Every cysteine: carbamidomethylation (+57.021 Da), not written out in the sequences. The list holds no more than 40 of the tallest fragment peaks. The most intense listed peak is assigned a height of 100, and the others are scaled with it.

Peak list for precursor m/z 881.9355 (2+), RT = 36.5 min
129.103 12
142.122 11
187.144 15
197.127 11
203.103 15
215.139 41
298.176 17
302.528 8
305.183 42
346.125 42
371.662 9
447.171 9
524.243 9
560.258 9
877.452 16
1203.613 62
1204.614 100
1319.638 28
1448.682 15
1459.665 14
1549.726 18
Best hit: ITTEDPTQGFRPDTGK (confidence 90%)
Modified residues: none; Calculated monoisotopic mass: 1761.8533 Da; Mass error: +1.8 ppm; Bonds covered: 4 of 15; Precursor neutral mass: 1761.856 Da; Stretches of unproven order: I1-T2, T3-D5, P6-Q8, G9-D13, T14-K16
Labelled peaks: 1203.613 y11; 305.183 y3; 346.125 int(TED); 215.139 b2; 298.176 b3-H2O; 877.452 y8; 187.144 a2; 203.103 int(TT); 129.103 y1-H2O; 197.127 b2-H2O; 560.258 b5; 447.171 int(TTED)

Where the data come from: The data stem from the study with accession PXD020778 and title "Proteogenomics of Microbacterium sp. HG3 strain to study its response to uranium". organism=Microbacterium sp. Experimental condition: strain: HG3. enzyme=trypsin. The mass spectrometer used for acquisition was Q Exactive HF.